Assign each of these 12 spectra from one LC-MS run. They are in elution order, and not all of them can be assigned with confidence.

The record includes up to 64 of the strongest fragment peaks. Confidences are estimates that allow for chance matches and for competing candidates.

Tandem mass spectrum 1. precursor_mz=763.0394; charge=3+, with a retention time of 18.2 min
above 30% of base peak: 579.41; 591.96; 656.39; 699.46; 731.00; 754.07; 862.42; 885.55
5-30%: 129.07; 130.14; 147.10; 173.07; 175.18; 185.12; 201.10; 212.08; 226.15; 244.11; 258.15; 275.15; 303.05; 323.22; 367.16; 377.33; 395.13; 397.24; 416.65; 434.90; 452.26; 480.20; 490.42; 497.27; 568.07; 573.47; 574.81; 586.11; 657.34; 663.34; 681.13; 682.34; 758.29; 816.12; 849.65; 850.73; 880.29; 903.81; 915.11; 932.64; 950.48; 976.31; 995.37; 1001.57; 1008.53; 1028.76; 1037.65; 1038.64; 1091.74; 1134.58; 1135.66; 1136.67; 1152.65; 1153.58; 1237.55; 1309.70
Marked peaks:
- 147.10: y1 +K
- 303.05: y3 +GV
- 849.65: y9
- 950.48: y10 +T
- 1037.65: y11 +S
- 1134.58: y12 +P
- 1237.55: y13 +C
- 816.12: y17^2+
- 656.39: b7
- 377.33: b8^2+ +P
- 1152.65: b12
- 129.07: y1-18
- 568.07: y12^2+ or b12-18^2+
- 657.34: b7 13C
- 1135.66: y12 13C
Possible peptides:
1. KGEQGGVPPQACPSTAGETTSGVK via the M+1 peak (confidence 85%)
2. anything else (confidence 15%)

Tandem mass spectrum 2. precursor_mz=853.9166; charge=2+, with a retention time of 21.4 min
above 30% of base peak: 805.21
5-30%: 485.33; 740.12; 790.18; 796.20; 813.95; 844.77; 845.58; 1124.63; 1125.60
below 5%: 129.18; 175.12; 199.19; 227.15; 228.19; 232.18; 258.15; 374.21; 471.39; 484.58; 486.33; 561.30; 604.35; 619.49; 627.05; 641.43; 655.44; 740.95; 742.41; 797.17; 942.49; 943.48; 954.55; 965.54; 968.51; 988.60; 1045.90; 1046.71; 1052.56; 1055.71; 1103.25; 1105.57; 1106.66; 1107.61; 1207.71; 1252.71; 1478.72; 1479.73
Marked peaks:
- 175.12: y1 +R
- 232.18: y2 +G
- 485.33: y5 +PGV
- 655.44: b6
- 742.41: b7 +S
- 968.51: b9 +PE
- 641.43: y7-98
- 954.55: y10-98
- 1252.71: y13-98
- 627.05: y13-98^2+
- 1124.63: b11-98
- 129.18: a1
- 228.19: a2
- 805.21: precursor-98^2+
- 486.33: y5 13C
- 1125.60: b11-98 13C
Possible peptides:
1. RVTNAISPESS(ph)PGVGR (confidence 95%)

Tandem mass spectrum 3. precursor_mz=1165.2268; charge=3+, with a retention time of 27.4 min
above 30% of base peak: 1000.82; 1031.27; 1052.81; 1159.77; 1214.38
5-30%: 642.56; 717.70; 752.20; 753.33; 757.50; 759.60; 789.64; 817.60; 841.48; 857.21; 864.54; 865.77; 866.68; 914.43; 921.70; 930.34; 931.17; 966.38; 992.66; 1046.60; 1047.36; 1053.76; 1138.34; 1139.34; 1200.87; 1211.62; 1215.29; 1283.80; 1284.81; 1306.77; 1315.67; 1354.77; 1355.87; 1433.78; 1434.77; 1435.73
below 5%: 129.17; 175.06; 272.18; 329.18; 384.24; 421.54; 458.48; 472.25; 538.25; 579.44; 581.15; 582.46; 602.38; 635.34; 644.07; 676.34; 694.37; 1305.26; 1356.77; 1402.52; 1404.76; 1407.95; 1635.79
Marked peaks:
- 384.24: y6^2+
- 864.54: y7 +P
- 992.66: y8 +Q
- 1433.78: y13
- 717.70: y13^2+
- 817.60: y15^2+ +AE
- 1159.77: y21^2+
- 1404.76: b12
- 752.20: b13^2+ +V
- 865.77: b15^2+ +VQ
- 930.34: b16^2+ +E
- 966.38: b17^2+ +A
- 129.17: y1-18
- 857.21: b15-18^2+
- 921.70: b16-18^2+
- 1354.77: b25-18^2+
- 1046.60: y9-17 or a9
- 1434.77: y13 13C
Possible peptides:
1. QDSNRSEKETTQVVQEAEPESGAQPRPGYFK via the M+1 peak (confidence 75%)
2. QDSN(deam)RSEKETTQVVQEAEPESGAQPRPGYFK (confidence 10%)
3. anything else (confidence 15%)

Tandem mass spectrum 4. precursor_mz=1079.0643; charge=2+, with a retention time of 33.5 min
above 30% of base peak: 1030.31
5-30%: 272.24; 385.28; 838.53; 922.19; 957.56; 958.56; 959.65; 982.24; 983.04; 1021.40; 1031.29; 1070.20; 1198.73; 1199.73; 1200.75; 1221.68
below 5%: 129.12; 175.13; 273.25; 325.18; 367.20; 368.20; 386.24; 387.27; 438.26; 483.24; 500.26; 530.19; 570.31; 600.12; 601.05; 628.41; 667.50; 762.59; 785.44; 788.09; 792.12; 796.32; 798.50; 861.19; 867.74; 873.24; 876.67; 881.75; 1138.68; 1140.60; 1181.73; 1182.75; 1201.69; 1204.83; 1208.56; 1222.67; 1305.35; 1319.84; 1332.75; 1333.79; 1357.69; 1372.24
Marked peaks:
- 175.13: y1 +R
- 385.28: y3 +PL
- 838.53: y7
- 922.19: y16^2+
- 1221.68: b12-98
- 1030.31: precursor-98^2+
- 1070.20: precursor-18^2+
- 386.24: y3 13C
- 1222.67: b12-98 13C
Possible peptides:
1. SVKPQLAQGRSS(ph)PQLDPLR (confidence 70%)
2. SVKPQLAQGRS(ph)SPQLDPLR (confidence 10%)
3. anything else (confidence 20%)

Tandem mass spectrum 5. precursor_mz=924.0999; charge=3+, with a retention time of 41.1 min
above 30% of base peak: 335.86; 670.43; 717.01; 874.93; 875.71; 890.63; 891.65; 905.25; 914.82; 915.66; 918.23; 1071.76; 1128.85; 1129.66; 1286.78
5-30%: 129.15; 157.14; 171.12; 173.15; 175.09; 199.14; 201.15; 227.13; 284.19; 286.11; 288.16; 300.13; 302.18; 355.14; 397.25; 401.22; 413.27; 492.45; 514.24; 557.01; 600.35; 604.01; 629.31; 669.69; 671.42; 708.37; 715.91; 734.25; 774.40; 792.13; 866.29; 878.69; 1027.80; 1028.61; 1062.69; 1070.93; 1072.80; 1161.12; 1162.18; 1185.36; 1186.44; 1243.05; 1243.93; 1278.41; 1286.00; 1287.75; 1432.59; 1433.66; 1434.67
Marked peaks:
- 175.09: y1 +R
- 670.43: y5
- 335.86: y5^2+
- 492.45: y8^2+ +PTD
- 557.01: y9^2+ +E
- 734.25: y12^2+ +EPE
- 1027.80: y18^2+
- 1070.93: y19^2+ +S
- 1128.85: y20^2+ +D
- 1185.36: y21^2+ +L
- 1243.05: y22^2+ +D
- 1286.00: y23^2+ +S
- 199.14: b2 +TP
- 286.11: b3 +S
- 401.22: b4 +D
- 201.15: b4^2+
- 514.24: b5 +L
- 629.31: b6 +D
- 157.14: y1-18
- 171.12: a2
- 671.42: y5 13C
Possible peptides:
1. TPSDLDSTGNSLNEPEEPTDIPERR via the M+1 peak (confidence 75%)
2. TPSDLDSTGNSLN(deam)EPEEPTDIPERR (confidence 15%)
3. TPSDLDSTGN(deam)SLNEPEEPTDIPERR (confidence 10%)

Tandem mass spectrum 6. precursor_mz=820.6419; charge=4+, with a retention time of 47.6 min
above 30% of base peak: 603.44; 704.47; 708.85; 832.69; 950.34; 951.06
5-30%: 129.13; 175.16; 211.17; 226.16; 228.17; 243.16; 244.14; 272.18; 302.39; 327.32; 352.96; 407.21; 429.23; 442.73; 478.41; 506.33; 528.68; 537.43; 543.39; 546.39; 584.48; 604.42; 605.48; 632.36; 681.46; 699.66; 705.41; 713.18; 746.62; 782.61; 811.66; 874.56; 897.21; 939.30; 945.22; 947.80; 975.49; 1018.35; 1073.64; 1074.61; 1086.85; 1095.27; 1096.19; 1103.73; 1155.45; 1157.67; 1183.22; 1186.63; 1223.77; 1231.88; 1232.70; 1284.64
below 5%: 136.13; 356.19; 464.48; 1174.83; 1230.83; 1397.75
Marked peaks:
- 175.16: y1 +R
- 407.21: y3 +MT
- 506.33: y4 +V
- 603.44: y5 +P
- 302.39: y5^2+
- 704.47: y6 +T
- 352.96: y6^2+
- 874.56: y8 +GL
- 975.49: y9 +T
- 1095.27: y20^2+
- 1018.35: y28^3+
- 228.17: b2 +VQ
- 327.32: b3 +V
- 951.06: b17^2+
- 1230.83: y12-18
- 211.17: b2-17
- 681.46: b6-98
- 1073.64: b10-18
- 1284.64: b12-17
- 1397.75: b13-18
- 1183.22: b23-98^2+
- 1231.88: b23^2+ or y12-17
- 604.42: y5 13C
- 705.41: y6 13C
- 1074.61: b10-18 13C
Possible peptides:
1. VQVERS(ph)PGGTPLNNKENMDTGTGLTPVMTR (confidence 55%)
2. VQVERSPGGT(ph)PLNNKENMDTGTGLTPVMTR (confidence 40%)

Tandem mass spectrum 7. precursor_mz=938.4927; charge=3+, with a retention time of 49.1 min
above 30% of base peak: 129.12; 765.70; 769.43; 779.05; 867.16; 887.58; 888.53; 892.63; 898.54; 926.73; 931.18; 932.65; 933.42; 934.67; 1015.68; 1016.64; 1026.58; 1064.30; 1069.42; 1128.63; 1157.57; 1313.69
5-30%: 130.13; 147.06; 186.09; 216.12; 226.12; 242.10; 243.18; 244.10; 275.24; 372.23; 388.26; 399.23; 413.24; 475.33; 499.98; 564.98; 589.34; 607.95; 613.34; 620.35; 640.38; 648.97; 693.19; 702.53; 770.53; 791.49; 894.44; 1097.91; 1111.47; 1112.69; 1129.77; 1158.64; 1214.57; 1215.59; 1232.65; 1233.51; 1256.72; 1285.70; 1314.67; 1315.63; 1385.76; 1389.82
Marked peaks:
- 147.06: y1 +K
- 275.24: y2 +K
- 388.26: y3 +L
- 475.33: y4 +S
- 589.34: y5 +N
- 702.53: y6 +L
- 887.58: y8 +GQ
- 1015.68: y9 +Q
- 1128.63: y10 +L
- 564.98: y10^2+
- 1256.72: y11 +Q
- 1385.76: y12 +E
- 242.10: b2 +LQ
- 640.38: b5 +REL
- 769.43: b6 +E
- 898.54: b7 +E
- 1026.58: b8 +Q
- 1157.57: b9 +M
- 1214.57: b10 +G
- 607.95: b10^2+
- 1313.69: b11 +V
- 779.05: b13^2+ +NE
- 1112.69: b19^2+
- 129.12: y1-18
- 1285.70: a11
- 888.53: y8 13C
- 1016.64: y9 13C
- 1129.77: y10 13C
- 1158.64: b9 13C
- 1215.59: b10 13C
- 1314.67: b11 13C
Possible peptides:
1. LQRELEEQMGVNEQLQGQLNSLKK via the M+1 peak (confidence 98%)

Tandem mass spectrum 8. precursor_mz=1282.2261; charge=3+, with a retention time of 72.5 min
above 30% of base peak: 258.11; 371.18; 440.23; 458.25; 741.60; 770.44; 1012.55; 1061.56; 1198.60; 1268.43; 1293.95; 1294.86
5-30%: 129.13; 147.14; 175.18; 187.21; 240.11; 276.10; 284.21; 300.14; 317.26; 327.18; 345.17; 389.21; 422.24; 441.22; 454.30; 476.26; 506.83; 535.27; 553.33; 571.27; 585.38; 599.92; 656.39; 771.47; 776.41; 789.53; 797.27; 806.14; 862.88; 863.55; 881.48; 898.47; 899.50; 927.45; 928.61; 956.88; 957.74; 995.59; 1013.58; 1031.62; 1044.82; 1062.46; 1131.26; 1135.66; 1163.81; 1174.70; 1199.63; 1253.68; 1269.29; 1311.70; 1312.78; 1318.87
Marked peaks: -
Possible peptides: unassigned

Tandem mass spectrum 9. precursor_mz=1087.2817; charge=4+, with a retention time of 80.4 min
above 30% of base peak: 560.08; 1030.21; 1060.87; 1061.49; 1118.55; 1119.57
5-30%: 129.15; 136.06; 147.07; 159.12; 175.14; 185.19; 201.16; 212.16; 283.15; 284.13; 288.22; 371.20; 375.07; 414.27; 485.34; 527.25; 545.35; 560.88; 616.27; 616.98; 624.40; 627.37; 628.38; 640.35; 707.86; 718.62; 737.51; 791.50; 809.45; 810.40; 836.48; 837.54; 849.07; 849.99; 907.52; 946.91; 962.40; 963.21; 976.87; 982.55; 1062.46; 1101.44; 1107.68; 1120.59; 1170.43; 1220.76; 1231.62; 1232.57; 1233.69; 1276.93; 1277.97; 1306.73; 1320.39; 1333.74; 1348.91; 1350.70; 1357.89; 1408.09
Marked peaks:
- 147.07: y1 +K
- 624.40: y5
- 836.48: y7 +PD
- 907.52: y8 +A
- 1118.55: y10 +PN
- 560.08: y10^2+
- 1231.62: y11 +L
- 616.27: y11^2+
- 1348.91: y37^3+
- 201.16: b2 +LS
- 976.87: b18^2+
- 1408.09: b26^2+
- 129.15: y1-18
- 1101.44: y10-17
- 284.13: b3-18
- 371.20: b4-18
- 545.35: b6-18
- 136.06: Y immonium
- 837.54: y7 13C
- 1119.57: y10 13C
- 1232.57: y11 13C
Possible peptides:
1. LSTSSSISSADLFDEQRKQTAGNYNLSNVLPNAPDMAQFK via the M+1 peak (confidence 65%)
2. LSTSSSISSADLFDEQRKQTAGNYN(deam)LSNVLPNAPDMAQFK (confidence 5%)
3. LSTSSSISSADLFDEQRKQTAGN(deam)YNLSNVLPNAPDMAQFK (confidence 5%)
4. anything else (confidence 25%)

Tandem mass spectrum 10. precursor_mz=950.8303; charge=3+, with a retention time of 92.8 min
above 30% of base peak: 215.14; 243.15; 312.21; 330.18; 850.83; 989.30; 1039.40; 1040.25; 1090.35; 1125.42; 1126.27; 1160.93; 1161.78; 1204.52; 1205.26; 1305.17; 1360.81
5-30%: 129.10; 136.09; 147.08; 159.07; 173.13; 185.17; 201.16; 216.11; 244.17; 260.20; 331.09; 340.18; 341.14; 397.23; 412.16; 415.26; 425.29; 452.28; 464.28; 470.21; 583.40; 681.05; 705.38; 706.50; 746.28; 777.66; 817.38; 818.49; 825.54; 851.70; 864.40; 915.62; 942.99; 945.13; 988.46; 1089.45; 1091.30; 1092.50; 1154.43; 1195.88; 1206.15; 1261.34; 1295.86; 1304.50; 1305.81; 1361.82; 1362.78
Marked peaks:
- 147.08: y1 +K
- 260.20: y2 +L
- 464.28: y4 +GF
- 746.28: y13^2+
- 850.83: y15^2+ +PL
- 915.62: y16^2+ +E
- 989.30: y17^2+ +F
- 1039.40: y18^2+ +T
- 1090.35: y19^2+ +T
- 1125.42: y20^2+ +A
- 1160.93: y21^2+ +A
- 1204.52: y22^2+ +S
- 1261.34: y23^2+ +L
- 1305.17: y24^2+ +S
- 243.15: b2 +LE
- 330.18: b3 +S
- 1360.81: b13
- 681.05: b13^2+
- 129.10: y1-18
- 1195.88: y22-18^2+
- 312.21: b3-18
- 425.29: b4-18
- 215.14: a2
- 415.26: a4
- 583.40: b6-18 or y10^2+
- 945.13: precursor-18^3+
Possible peptides:
1. LESLSAATTFEPLEPVKDTDIQ(deam)GFLK (confidence 55%)
2. LESLSAATTFEPLEPVKDTDIQGFLK via the M+1 peak (confidence 15%)
3. anything else (confidence 30%)

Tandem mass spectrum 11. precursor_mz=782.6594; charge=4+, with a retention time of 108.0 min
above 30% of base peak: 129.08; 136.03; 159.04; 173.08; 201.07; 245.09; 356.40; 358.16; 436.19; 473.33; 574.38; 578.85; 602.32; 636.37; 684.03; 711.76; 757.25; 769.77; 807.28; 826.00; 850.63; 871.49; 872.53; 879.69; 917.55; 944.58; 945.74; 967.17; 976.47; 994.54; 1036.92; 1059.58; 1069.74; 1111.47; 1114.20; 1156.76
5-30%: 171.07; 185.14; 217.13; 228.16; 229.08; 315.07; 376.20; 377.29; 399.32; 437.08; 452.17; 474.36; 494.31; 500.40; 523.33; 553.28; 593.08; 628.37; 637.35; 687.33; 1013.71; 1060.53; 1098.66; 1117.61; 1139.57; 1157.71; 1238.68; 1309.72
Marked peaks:
- 574.38: y5
- 687.33: y6 +I
- 871.49: y8 +PS
- 1059.58: y10 +TS
- 1156.76: y11 +P
- 879.69: y16^2+
- 171.07: b2 +VA
- 452.17: b5 +PLA
- 553.28: b6 +T
- 1098.66: b11
- 807.28: b16^2+
- 129.08: y1-18
- 1139.57: y11-17
- 636.37: b7-18
- 1238.68: b13-18
- 637.35: b7-18 13C
- 872.53: y8 13C
- 1060.53: y10 13C
- 1157.71: y11 13C
Possible peptides:
1. VAPLATTEDSLASIPFIDEPTSPSIDLQAK via the M+1 peak (confidence 90%)

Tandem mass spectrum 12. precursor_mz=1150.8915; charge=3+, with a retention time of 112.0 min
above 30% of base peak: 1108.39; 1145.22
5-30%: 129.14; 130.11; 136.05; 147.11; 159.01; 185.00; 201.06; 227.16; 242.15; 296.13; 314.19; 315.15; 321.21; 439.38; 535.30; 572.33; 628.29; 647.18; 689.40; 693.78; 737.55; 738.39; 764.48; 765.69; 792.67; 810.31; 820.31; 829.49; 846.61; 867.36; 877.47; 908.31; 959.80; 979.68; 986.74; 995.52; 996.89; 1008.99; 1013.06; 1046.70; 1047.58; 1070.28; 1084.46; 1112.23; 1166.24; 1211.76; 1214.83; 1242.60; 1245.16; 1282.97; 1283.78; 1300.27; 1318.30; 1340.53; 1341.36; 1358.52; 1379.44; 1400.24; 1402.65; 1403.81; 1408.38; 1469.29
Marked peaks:
- 147.11: y1 +K
- 321.21: y3 +SS
- 535.30: y5 +TL
- 693.78: y7 +GT
- 764.48: y8 +A
- 877.47: y9 +I
- 439.38: y9^2+
- 1214.83: y22^2+
- 1469.29: y27^2+
- 201.06: b2 +EA
- 314.19: b3 +L
- 820.31: b16^2+
- 986.74: b18^2+ +FW
- 1408.38: b26^2+
- 1145.22: precursor-18^3+
- 159.01: W immonium
Possible peptides:
1. EALLSSAVDHGSDEARFWQ(deam)DLMNIAGTTLSSK (confidence 10%)
2. EALLSSAVDHGSDEARFWQDLMN(deam)IAGTTLSSK (confidence 10%)
3. EALLSSAVDHGSDEARFWQDLMNIAGTTLSSK via the M+1 peak (confidence 5%)
4. anything else (confidence 75%)

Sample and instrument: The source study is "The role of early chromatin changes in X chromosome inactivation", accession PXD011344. Source species: Mus musculus. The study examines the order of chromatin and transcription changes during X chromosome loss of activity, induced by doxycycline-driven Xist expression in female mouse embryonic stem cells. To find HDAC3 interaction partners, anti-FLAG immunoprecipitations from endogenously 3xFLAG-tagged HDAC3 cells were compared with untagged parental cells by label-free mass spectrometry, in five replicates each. Recorded for this sample: strain: TX1072 female embryonic stem cell line or derived clone; material: embryonic stem cell nuclear extract; extract: anti-FLAG immunoprecipitation, on-bead digest. The peptides come from proteins digested with trypsin. Run on Orbitrap Fusion, fragmented with HCD. Fragment m/z values are accurate only to about 0.5.